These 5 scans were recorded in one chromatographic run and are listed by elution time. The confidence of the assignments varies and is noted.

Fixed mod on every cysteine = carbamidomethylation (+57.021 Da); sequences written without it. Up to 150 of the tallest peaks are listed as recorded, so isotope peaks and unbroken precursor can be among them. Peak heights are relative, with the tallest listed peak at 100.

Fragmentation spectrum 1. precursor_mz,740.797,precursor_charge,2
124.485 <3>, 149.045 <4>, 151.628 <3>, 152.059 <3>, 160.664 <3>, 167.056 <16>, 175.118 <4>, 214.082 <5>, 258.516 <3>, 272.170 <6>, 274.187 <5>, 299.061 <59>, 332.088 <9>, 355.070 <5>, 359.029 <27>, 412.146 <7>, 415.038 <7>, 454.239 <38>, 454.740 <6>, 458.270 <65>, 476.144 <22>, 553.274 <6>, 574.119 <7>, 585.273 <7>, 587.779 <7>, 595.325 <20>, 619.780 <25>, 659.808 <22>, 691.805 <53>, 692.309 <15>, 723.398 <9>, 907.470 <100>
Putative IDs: {"SGS[Phospho]M[Oxidation]DPSGAHPSVR": "95%"}
Mods: phosphorylation on S3 and oxidation on M4; Protein match: KH domain-containing, RNA-binding, signal transduction-associated protein 1 (KHDRBS1, Q07666); Residues: 18-31; Order taken from the database: S1-S3, M4-D5, P6-A9, P11-S12
What each peak is: 907.470 y9, 458.270 y4, 691.805 parent-H3PO4++, 454.239 y9++, 619.780 y12-H3PO4++, 476.144 b5-H3PO4, 595.325 y5, 692.309 parent-H3PO4++ 13C, 585.273 y11++, 574.119 b5, 553.274 y11-CH4SO++, 454.740 y9++ 13C, 214.082 b3-H3PO4, 274.187 y2, 175.118 y1

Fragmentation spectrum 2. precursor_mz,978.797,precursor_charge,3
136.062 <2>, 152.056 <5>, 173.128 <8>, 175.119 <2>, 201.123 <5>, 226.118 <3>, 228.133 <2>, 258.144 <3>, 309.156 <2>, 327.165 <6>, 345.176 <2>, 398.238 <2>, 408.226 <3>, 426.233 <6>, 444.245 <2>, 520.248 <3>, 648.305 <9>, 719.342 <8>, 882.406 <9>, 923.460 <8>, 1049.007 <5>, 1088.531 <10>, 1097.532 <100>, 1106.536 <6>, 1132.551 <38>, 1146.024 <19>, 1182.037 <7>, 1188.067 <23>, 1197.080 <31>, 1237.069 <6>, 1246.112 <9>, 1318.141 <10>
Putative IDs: {"SLGSVQAPSYGARPVSSAAS[Phospho]VYAGAGGSGSR": "40%", "SLGSVQAPSYGARPVSS[Phospho]AASVYAGAGGSGSR": "20%", "SLGSVQAPSYGARPVS[Phospho]SAASVYAGAGGSGSR": "15%", "SLGSVQAPS[Phospho]YGARPVSSAASVYAGAGGSGSR": "15%"}
Localization is not certain.
Protein match: Keratin, type I cytoskeletal 18 (KRT18, P05783); Residues: 15-45
What each peak is (first sequence): 1097.532 y24-H3PO4++, 1197.080 y26-H3PO4++, 882.406 y10, 648.305 y8, 173.128 a2, 719.342 y9, 1182.037 y25++, 1237.069 y26-H2O++, 426.233 b5-H2O, 327.165 b4-H2O, 201.123 b2, 1049.007 y23-H3PO4++, 258.144 b3, 520.248 y6, 345.176 b4, 444.245 b5, 228.133 int(VQ), 175.119 y1

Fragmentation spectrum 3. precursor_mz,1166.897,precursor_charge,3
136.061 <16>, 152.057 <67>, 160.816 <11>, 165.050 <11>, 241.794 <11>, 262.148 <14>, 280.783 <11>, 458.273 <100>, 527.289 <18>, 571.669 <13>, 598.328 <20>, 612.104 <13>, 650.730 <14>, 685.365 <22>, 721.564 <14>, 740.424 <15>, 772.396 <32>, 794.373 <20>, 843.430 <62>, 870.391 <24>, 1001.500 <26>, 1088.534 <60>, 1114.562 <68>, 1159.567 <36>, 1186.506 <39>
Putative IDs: {"INKTSPVTASDPAGPSYAAATLQASSAASSAS[Phospho]PVSR": "90%"}
Mods: phosphorylation on S32; Protein match: DNA repair protein XRCC1 (XRCC1, P18887); Residues: 195-230; Order taken from the database: I1-V7, T8-D11, P12-A24, S25-S32, P33-V34, S35-R36
What each peak is: 458.273 y4, 1114.562 b11, 843.430 y9-H3PO4, 1088.534 y12-H3PO4, 1186.506 y12, 1159.567 y13-H3PO4, 772.396 y8-H3PO4, 1001.500 y11-H3PO4, 598.328 y6-H3PO4, 527.289 y5-H3PO4, 740.424 b7, 262.148 y2

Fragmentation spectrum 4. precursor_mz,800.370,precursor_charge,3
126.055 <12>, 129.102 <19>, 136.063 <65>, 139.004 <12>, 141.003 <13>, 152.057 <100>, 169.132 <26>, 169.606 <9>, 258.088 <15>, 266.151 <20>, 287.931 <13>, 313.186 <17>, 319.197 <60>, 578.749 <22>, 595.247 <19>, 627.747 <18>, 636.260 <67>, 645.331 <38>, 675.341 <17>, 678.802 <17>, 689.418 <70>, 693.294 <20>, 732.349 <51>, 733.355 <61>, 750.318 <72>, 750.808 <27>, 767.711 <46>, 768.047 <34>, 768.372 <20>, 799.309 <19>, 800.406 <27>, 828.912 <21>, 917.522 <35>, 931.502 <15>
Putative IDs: {"SSGREKPDS[Phospho]DDDLDIASLVTAK": "85%"}
Mods: phosphorylation on S9; Protein match: Leucine zipper protein 1 (LUZP1, Q86V48); Residues: 651-672; Order taken from the database: S1-K6, P7-L13, D14-I15, A16-V19, T20-K22
What each peak is: 750.318 b14-H3PO4++, 689.418 y7, 636.260 b12-H3PO4++, 319.197 y3, 767.711 parent-H3PO4+++, 645.331 b6, 917.522 y9, 768.047 parent-H3PO4+++ 13C, 578.749 b11-H3PO4++, 129.102 y1-H2O

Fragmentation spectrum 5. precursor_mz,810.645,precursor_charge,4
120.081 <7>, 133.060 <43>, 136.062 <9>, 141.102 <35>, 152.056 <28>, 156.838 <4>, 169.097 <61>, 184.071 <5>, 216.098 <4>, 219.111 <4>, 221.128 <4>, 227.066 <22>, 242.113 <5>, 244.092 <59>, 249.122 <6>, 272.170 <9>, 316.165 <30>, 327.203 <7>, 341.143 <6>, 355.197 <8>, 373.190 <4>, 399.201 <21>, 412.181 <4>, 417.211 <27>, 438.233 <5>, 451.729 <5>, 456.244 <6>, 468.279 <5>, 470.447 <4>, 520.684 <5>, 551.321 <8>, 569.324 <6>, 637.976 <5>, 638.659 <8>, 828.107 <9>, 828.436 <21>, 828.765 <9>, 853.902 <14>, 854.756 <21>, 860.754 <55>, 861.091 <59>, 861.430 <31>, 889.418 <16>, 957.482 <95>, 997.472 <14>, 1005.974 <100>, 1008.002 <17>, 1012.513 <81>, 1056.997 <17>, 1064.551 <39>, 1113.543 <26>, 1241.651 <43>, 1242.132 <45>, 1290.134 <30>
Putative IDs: {"DQPAFTPSGILTPHALGSRNS[Phospho]PGSQVASNPR": "70%", "DQPAFTPSGILTPHALGS[Phospho]RNSPGSQVASNPR": "20%"}
Localization is not certain.
Protein match: 5'-3' exoribonuclease 2 (XRN2, Q9H0D6); Residues: 428-458
What each peak is (first sequence): 957.482 y19-H3PO4++, 1012.513 y10, 169.097 int(PA), 861.091 y25+++ 13C, 244.092 b2, 860.754 y25+++, 1241.651 y25-H3PO4++, 1064.551 y21-H3PO4++, 141.102 int(PA-CO), 861.430 y25+++ 13C2, 316.165 int(PAF), 417.211 int(PAFT), 1113.543 y21++, 227.066 b2-NH3, 1056.997 y20++, 1008.002 y20-H3PO4++, 889.418 y17++, 997.472 b10-NH3, 853.902 y16++, 272.170 y2, 355.197 int(PSGI), 120.081 immonium F, 569.324 int(PSGILT), 249.122 int(FT), 341.143 b3, 242.113 int(PSG), 468.279 int(PSGIL), 221.128 int(FT-CO), 412.181 b4, 219.111 int(AF), 216.098 a2

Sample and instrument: Material from Homo sapiens was analysed. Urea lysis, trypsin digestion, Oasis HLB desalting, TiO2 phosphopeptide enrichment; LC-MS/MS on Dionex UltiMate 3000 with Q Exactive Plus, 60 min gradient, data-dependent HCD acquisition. Recorded for this sample: material: cancer cell line. Proteins were digested with trypsin. These spectra were measured on Q Exactive Plus.